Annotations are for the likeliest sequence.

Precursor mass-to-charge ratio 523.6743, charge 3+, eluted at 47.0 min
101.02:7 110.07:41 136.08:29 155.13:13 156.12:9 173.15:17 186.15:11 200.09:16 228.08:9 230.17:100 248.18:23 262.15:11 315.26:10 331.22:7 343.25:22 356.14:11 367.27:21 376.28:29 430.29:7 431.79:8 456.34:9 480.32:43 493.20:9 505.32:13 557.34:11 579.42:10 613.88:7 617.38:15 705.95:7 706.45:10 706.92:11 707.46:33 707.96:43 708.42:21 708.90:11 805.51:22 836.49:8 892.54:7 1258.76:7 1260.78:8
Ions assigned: 376.28 = y1, 367.27 = y2^2+, 557.34 = y5^2+, 613.88 = y6^2+, 343.25 = b1, 456.34 = b2, 836.49 = b5, 315.26 = a1, 110.07 = imm H, 230.17 = cleaved tag
Matches:
#1 [TMT6plex]-LIHQDK[TMT6plex]K[TMT6plex]: 95%
Modifications: a TMT 6/10/11-plex tag on the N-terminus, a TMT 6/10/11-plex tag on K6 and a TMT 6/10/11-plex tag on K7
Formula: C63[13C]12H128N15[15N]3O17
Error: -0.5 ppm
Bond coverage: 4 of 6
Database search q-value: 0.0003
Source protein: Complement factor I (CFI, A0A8I3Q318)
Protein positions: 148-154
Protein's organism: Canis lupus

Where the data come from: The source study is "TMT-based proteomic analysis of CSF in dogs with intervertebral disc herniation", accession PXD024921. The sample comes from Canis lupus familiaris. Sample conditions: material: cerebrospinal fluid; multiplexed groups: intervertebral disc herniation and healthy control, with pooled internal standard. The peptides come from proteins digested with trypsin. Analysis was carried out on Q Exactive Plus.